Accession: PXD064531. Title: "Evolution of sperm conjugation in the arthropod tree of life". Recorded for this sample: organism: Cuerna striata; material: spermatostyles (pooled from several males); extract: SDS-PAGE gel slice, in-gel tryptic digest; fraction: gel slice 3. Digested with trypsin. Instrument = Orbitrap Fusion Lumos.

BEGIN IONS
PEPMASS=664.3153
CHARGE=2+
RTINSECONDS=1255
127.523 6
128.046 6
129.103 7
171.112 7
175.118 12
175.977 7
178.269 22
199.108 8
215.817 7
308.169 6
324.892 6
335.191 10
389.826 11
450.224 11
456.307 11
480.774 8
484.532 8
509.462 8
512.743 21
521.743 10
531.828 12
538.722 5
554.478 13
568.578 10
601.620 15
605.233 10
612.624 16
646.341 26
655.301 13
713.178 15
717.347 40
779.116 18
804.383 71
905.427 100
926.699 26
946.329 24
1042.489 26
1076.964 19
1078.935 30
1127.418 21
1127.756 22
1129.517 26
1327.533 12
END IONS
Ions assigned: {"175.118": "y1+", "717.347": "y6+", "804.383": "y7+", "905.427": "y8+", "1042.489": "y9+", "521.743": "y9++", "1129.517": "y10+", "199.108": "b2+", "512.743": "y9-H2O++", "171.112": "a2+", "655.301": "parent-H2O++"}
ID: TPSHTSPEQTSR [0.99]
Mods: none | Molecular formula: C53H86N18O22 | Precursor error: -0.3 ppm | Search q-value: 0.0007 | Measured neutral mass: 1326.616 Da | Order not fixed by the main ion series: T1-P2, P7-S11